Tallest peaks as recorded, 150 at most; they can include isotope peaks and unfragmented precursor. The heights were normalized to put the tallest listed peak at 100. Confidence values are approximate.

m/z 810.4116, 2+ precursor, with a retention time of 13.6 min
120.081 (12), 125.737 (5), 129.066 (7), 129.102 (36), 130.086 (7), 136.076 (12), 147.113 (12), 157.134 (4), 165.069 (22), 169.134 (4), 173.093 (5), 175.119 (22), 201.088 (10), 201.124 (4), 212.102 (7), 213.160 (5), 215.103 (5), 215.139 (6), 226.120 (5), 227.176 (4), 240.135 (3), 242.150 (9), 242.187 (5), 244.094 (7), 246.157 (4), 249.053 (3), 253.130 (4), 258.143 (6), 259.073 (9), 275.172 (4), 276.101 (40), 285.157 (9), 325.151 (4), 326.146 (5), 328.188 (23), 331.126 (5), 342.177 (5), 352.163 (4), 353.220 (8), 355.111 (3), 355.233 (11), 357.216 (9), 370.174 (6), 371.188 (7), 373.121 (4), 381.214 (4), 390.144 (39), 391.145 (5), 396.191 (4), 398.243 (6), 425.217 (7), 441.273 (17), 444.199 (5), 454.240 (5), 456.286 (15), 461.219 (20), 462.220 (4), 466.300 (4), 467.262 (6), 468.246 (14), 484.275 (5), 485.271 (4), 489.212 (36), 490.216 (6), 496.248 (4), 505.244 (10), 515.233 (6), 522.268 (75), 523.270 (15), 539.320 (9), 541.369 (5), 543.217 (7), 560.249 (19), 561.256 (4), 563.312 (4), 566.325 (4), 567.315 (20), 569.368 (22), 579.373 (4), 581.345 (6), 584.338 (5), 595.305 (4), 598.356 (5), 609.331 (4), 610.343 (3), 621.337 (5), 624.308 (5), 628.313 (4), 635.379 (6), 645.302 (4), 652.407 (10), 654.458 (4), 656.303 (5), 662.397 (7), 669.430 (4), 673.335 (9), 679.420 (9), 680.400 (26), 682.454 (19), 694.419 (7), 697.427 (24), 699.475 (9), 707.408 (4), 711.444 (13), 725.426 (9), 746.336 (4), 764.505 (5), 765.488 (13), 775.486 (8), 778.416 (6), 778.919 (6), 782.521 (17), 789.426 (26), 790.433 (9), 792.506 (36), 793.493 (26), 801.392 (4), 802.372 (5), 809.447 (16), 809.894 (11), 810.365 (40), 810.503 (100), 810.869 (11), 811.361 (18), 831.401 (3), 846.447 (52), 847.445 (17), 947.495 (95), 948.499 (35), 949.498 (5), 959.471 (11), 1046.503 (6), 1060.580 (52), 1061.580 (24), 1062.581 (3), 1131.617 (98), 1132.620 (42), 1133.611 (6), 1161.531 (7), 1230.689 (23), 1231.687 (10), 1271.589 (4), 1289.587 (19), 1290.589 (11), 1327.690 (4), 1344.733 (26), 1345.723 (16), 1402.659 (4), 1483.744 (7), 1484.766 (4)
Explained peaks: y11 1131.617; y9 947.495; y4 522.268; y10 1060.580; y8 846.447; y11 iso1 1132.620; b2 276.101; b3 390.144; b4 489.212; y9 iso1 948.499; y7 789.426; y13 1344.733; y10 iso1 1061.580; y12 1230.689; y1 175.119; a4 461.219; b5 560.249; y8 iso1 847.445; y4 iso1 523.270; immonium Y 136.076; y12 iso1 1231.687; y4-NH3 505.244; b2-NH3 259.073; int(NVA) 285.157; b6 673.335; y7 iso1 790.433; b2-CH4SO 212.102; y3 425.217; parent-CH4SO++ 778.416; int(NVAI) 398.243; b4 iso1 490.216; int(IT) 215.139; parent-CH4SO++ iso1 778.919; b3-CH4SO 326.146; b3 iso1 391.145; y5 621.337; int(GPA) 226.120; y9 iso2 949.498; b6-NH3 656.303; int(QNV) 342.177; b5 iso1 561.256; a4 iso1 462.220; b3-NH3 373.121; b5-CH4SO 496.248; y13-NH3 1327.690; b8 831.401; y10 iso2 1062.581
Assignment: M(+15.99)QNVAITGPAVPYSR 99%
Mods: oxidation on M1 | Chemical formula: C70H114N20O22S | Precursor mass error: -3.1 ppm | Matched intensity: 47% | Bonds covered: 11 of 14 | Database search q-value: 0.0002 | Order taken from the database: M1-Q2, P9-A10, Y13-S14

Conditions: Sample details: strain: H9c2. Proteolytic enzyme: trypsin. Fragmentation used: HCD.